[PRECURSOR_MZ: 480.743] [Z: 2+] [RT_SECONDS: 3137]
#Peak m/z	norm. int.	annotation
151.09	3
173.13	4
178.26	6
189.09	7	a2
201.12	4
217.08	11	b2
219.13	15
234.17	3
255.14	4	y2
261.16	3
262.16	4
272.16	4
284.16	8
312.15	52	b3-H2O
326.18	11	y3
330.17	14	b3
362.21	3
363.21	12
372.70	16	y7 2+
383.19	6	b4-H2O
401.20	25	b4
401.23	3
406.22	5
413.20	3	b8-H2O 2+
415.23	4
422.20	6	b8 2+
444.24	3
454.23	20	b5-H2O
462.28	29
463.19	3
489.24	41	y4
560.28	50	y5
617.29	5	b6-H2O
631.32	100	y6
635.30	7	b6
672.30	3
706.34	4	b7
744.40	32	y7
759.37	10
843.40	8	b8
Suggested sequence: DTIAAYAHV
Estimated probability: 0.99
Also possible: -
Modified residues: none
Molecular formula: C43H65N11O14
Cleavages seen: 7 of 8
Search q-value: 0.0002
Taxon: Homo sapiens
Neutral mass: 959.471 Da

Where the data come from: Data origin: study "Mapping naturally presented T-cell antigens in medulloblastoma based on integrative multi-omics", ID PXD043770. The sample derives from Homo sapiens. Keep in mind that nobody digested this sample with a protease before measuring it. How were the spectra acquired? On Orbitrap Fusion Lumos, using CID.